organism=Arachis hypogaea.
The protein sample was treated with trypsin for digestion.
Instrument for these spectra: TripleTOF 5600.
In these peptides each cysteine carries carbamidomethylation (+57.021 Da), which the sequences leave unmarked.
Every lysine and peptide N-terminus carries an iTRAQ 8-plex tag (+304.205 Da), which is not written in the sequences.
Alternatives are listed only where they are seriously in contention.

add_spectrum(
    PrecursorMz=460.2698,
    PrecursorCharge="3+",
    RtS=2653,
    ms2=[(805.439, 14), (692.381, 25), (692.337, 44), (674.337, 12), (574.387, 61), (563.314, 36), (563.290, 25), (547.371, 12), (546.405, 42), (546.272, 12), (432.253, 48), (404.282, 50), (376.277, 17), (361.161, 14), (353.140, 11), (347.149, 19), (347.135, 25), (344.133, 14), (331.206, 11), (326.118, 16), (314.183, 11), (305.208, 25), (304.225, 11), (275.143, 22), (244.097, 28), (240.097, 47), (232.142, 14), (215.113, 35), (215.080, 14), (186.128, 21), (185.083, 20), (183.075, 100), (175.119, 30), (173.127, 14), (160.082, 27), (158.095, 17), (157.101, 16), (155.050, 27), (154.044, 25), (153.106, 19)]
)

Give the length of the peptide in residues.
Residues: 10.

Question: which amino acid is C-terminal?
The residue is arginine (R).

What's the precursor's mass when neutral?
1377.788 Da = 3 × (m/z − 1.00728).

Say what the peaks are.
y1 +R = 175.119 | y2 +G = 232.142 | y3 +V = 331.206 | y4 +T = 432.253 | y5 +M = 563.290 | y6 +E = 692.337 | y7 +L = 805.439 | b1 +V = 404.282 | b3 +GL = 574.387 | y1-NH3 = 158.095 | y2-NH3 = 215.113 | y3-NH3 = 314.183 | y5-NH3 = 546.272 | y6-H2O = 674.337

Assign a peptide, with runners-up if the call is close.
VGLLEMTVGR
Confidence: 0.99
Not ruled out: none found

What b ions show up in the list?
b1 and b3.

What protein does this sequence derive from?
WEB family protein (Ahy_B03g067580, A0A445A763), residues 370 to 379; it is shared, with other genes numbering 1.